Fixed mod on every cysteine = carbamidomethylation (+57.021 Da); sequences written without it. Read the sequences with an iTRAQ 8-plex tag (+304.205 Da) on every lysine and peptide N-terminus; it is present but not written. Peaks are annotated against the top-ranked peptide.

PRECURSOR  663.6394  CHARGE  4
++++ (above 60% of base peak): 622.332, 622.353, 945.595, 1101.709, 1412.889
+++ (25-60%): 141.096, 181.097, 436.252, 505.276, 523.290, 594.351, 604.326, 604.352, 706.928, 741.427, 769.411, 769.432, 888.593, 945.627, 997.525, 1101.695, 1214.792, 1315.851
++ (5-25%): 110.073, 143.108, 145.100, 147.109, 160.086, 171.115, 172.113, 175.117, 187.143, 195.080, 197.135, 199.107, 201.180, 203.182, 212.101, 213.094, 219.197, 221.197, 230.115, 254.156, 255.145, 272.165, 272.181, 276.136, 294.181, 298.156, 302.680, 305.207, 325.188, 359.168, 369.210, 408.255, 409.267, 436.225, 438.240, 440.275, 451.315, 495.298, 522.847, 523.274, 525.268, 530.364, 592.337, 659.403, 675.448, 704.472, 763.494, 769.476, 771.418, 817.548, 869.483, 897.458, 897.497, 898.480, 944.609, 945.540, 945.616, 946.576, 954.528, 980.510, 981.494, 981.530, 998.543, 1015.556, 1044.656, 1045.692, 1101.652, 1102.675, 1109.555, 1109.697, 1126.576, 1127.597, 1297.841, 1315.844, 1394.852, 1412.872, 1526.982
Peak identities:
y1 +R: 175.12
y3 +KP: 704.47
y4 +L: 817.55
y5 +A: 888.59
y6 +G: 945.62
y7^2 +V: 522.85
y8 +G: 1101.71
y9 +L: 1214.79
y10 +T: 1315.84
y11 +P: 1412.89
y12^2 +L: 763.49
b1 +M: 436.25
b2 +S: 523.29
b3 +V: 622.35
b4 +F: 769.43
b5 +Q: 897.50
b6 +T: 998.54
b7 +Q: 1126.58
y2-NH3: 255.15
y10-H2O: 1297.84
y11-H2O: 1394.85
b2-H2O: 505.28
b3-H2O: 604.35
b6-H2O: 980.51
b6-NH3: 981.49
b7-NH3: 1109.56
a1: 408.26
a2: 495.30
a3: 594.35
a4: 741.43
a5: 869.48
Assignment: MSVFQTQLPTLGVGALKPR, near certain
Modifications: only the fixed ones; Monoisotopic mass: 2650.5454 Da; Error: -6.4 ppm; Protein match: Protein transport protein Sec24A (Sec24a, Q3U2P1); Taxon: Mus musculus

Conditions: organism=Mus musculus. Sample conditions: material: cultured fibroblast cells; time: 24 h treatment; medium: DMEM with 10% fetal bovine serum; mixed in run: normal NIH-3T3 and Ras-transformed NIH-3T3 cells treated with vehicle (DMSO), geldanamycin, PU-H71 or pochoxime A. Digestion enzyme: trypsin. Acquisition instrument: TripleTOF 5600.